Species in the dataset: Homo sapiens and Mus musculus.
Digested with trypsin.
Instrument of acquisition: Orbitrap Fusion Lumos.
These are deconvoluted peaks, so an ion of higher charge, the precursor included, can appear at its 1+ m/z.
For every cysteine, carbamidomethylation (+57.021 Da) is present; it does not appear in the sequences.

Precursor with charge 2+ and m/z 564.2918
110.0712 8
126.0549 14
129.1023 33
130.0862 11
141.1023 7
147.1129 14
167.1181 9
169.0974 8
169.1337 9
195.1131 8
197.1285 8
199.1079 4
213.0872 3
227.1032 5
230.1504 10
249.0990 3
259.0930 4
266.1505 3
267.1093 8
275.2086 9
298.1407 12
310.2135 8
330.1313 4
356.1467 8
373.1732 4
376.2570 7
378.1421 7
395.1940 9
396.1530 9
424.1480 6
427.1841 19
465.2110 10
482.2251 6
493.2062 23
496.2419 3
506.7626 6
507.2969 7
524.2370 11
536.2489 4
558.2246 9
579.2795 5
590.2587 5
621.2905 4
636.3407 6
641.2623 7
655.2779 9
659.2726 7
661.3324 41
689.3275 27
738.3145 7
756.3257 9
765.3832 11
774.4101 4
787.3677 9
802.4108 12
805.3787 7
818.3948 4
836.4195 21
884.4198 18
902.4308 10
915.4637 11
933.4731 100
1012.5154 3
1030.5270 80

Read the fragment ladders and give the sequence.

The precursor m/z of 564.2918 at charge 2+ translates to a neutral mass of 1126.569 Da.

The y series goes from the C-terminus, and its starting value is water plus a proton (19.018):
y1 147.1129: +128.0951 = K
y2 275.2086: +128.0957 = K
y3 376.2570: +101.0484 = T
y4 507.2969: +131.0399 = M
y5 636.3407: +129.0438 = E
y6 765.3832: +129.0425 = E
y7 836.4195: +71.0363 = A
y8 933.4731: +97.0536 = P
y9 1030.5270: +97.0539 = P
Subtracting the last y ion from MH+: 97.05 = P

b ladder from the N-terminus, baseline proton = 1.007:
b2 195.1131: +194.1058 = tentatively P + P
b(n) 621.2905: +426.1774 = a gap that this step does not resolve

The peptide matched here is PPPAEEMTKK; its mass is calculated as 1126.569 Da.

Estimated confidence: 0.99
Fragment annotation:
mz,ion
129.1023,y1-18
130.0862,y1-17
141.1023,int(PA-28)
147.1129,y1
167.1181,a2
169.0974,int(PA)
195.1131,b2
230.1504,int(TK)
259.0930,int(EE)
266.1505,int(PPA)
275.2086,y2
298.1407,int(PAE)
330.1313,int(AEE)
376.2570,y3
395.1940,int(PPAE)
427.1841,int(PAEE)
506.7626,y9-18^2
507.2969,y4
524.2370,int(PPAEE)
558.2246,int(PAEEM)
621.2905,b6
636.3407,y5
655.2779,int(PPAEEM)
659.2726,int(PAEEMT)
765.3832,y6
836.4195,y7
915.4637,y8-18
933.4731,y8
1012.5154,y9-18
1030.5270,y9